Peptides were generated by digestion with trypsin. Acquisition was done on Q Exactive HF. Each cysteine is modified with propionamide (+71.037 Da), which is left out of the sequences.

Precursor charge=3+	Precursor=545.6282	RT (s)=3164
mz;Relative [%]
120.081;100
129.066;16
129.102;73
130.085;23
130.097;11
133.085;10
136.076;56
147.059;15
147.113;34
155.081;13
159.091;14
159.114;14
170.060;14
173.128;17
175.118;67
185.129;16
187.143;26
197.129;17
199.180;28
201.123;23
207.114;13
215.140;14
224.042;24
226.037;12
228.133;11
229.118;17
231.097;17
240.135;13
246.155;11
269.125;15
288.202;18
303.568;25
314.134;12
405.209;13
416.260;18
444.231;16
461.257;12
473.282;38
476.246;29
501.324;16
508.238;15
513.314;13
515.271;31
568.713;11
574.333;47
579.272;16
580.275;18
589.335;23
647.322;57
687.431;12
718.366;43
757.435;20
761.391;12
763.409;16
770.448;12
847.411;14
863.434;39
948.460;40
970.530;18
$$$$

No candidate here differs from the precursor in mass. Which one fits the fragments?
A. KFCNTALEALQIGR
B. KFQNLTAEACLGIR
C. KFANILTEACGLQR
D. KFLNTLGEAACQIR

C, sequence KFANILTEACGLQR.

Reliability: 0.99
Peak annotations:
120.081  immonium F
175.118  y1
416.260  y3
444.231  b4-NH3
461.257  b4
473.282  y4
574.333  b5
647.322  y5
687.431  b6
718.366  y6
770.448  b7-H2O
847.411  y7
948.460  y8
970.530  b9-H2O